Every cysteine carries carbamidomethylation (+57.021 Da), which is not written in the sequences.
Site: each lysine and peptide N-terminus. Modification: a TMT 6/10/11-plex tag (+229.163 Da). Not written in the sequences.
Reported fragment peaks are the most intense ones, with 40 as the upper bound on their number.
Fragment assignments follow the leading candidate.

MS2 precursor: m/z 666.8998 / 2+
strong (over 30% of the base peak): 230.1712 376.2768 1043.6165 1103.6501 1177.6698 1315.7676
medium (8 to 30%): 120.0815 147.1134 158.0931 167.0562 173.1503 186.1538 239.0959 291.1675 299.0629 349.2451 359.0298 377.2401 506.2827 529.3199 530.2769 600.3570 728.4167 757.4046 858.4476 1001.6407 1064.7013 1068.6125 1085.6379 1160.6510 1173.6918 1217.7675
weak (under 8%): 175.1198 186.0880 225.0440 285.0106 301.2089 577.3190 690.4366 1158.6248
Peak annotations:
mz,ion
376.28,y1
690.44,y4
530.28,b3
757.40,b5
858.45,b6
230.17,whole tag
Ranked matches:
1. NGEINTVK [0.85]
Chemical formula: C52[13C]8H103N13[15N]2O18
Calculated mass: 1331.7815 Da
Error: +2.7 ppm
Share of listed intensity explained: 25%
Bonds covered: 5 of 7
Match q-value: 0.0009
Organism: Cupriavidus necator

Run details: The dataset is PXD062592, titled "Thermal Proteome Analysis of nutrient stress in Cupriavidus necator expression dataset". The sample analysed here came from Cupriavidus necator H16. Conditions of this sample: strain: H16; material: cells. The peptides result from digestion with trypsin. Which instrument? Q Exactive. Fragment m/z values are singly charged equivalents where a charge could be assigned, and as recorded otherwise.